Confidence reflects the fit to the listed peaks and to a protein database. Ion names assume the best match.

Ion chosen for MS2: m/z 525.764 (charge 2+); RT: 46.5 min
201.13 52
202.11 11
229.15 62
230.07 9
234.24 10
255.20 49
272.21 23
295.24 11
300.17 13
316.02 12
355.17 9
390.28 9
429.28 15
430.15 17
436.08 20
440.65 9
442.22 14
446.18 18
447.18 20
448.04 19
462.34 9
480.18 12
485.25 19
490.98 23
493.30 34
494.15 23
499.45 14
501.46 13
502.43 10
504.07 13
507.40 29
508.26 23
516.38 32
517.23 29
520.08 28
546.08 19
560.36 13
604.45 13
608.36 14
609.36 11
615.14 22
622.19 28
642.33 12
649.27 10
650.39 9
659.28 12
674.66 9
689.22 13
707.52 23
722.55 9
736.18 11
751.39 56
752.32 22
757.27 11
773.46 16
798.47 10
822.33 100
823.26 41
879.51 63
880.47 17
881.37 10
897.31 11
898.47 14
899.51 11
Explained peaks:
201.13	a2
229.15	b2
272.21	a3
300.17	b3
429.28	b4
436.08	y3
507.40	y4
516.38	p-H2O²⁺
615.14	b6
622.19	y5
751.39	y6
752.32	y6 13C
822.33	y7
823.26	y7 13C
898.47	b8
Potential peptides:
1. DLAEDAPWK[+6.0201] | 99%
PTMs: a heavy SILAC label on K9
Calculated monoisotopic mass: 1049.5125 Da
Explained intensity: 40%
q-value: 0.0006
Measured neutral mass: 1049.513 Da

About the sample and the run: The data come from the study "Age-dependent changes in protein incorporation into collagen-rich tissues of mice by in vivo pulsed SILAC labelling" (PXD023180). Derived from Mus musculus. Male mice were fed a heavy-lysine SILAC diet for 3-week pulses at different ages (weaning to 7 weeks, with or without a 3-week light chase; 12–15 weeks; 42–45 weeks). The study measured new protein incorporation into cartilage, bone, skin and plasma to follow proteome turnover during skeletal growth and ageing. Sample details: treatment: pulsed SILAC heavy lysine diet. Proteolysis: trypsin. Tandem mass spectra were obtained by CID. Fragment tolerance: 0.5 m/z.